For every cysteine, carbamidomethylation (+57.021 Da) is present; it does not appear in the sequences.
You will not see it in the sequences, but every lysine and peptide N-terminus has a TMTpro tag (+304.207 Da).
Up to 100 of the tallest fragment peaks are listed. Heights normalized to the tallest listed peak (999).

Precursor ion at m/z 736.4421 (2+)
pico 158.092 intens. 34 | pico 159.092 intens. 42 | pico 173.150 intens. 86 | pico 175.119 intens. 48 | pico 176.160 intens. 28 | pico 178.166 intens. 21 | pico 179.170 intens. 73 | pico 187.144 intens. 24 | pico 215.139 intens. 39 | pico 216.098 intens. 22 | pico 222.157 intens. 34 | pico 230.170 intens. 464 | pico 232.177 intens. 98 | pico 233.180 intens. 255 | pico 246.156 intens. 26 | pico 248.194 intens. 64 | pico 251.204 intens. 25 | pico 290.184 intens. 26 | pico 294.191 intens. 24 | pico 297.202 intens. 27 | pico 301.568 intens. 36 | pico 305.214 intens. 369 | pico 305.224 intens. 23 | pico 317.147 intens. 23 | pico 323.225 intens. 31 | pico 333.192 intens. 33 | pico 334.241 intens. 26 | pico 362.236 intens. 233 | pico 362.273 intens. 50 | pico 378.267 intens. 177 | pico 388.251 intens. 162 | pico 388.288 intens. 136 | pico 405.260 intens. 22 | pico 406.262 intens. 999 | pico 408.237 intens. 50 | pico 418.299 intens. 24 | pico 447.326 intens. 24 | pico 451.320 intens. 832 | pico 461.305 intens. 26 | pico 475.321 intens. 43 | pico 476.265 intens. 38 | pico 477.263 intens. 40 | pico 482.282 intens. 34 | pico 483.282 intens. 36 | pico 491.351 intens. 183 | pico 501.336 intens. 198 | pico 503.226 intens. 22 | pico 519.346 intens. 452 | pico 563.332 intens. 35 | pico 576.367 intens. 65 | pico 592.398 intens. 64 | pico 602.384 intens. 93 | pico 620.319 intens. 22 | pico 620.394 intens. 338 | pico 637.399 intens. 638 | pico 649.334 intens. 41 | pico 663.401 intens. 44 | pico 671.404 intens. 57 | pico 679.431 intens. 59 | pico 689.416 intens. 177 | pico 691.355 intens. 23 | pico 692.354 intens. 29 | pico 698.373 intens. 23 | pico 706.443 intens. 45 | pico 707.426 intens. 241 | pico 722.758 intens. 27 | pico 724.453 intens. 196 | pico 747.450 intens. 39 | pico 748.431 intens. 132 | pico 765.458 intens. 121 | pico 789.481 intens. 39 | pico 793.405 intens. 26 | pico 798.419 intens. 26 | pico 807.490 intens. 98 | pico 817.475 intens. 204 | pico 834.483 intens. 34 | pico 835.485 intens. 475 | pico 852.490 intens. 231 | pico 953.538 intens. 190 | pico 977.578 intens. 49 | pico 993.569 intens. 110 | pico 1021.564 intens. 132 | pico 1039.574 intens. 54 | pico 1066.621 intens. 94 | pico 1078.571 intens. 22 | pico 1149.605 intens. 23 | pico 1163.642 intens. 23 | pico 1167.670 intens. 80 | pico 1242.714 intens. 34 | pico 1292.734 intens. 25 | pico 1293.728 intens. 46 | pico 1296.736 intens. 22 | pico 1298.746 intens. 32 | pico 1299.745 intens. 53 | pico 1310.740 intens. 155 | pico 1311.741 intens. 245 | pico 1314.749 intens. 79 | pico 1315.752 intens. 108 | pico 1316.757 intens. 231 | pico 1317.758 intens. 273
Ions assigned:
imm W 159.092
IT-CO internal 187.144
IT internal 215.139
SQ internal 216.098
tag ion 305.214
TSQ internal 317.147
a1 378.267
b1 406.262
y1 451.320
a2 491.351
b2-H2O 501.336
TSQW internal 503.226
b2 519.346
a3 592.398
b3-H2O 602.384
b3 620.394
y2 637.399
a4 679.431
b4-H2O 689.416
b4 707.426
y3-H2O 747.450
y3-NH3 748.431
y3 765.458
a5 807.490
b5-H2O 817.475
y4-H2O 834.483
b5 835.485
y4 852.490
y5 953.538
a6 993.569
b6 1021.564
y6 1066.621
First choice: TITSQWK, 90% / TLTSQWK, 10%
Mass alone cannot separate the I and L versions.
Modifications: only the fixed ones
Molecular formula: C55[13C]14H112N12[15N]4O18
Precursor mass error: +0.3 ppm
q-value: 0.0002
Neutral mass: 1470.870 Da
Order not fixed by the main ion series: none

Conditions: Biological source: Rattus norvegicus. Sample details: material: whole brain. Cleavage enzyme: trypsin. The instrument in this experiment was Orbitrap Fusion; ions were fragmented by HCD.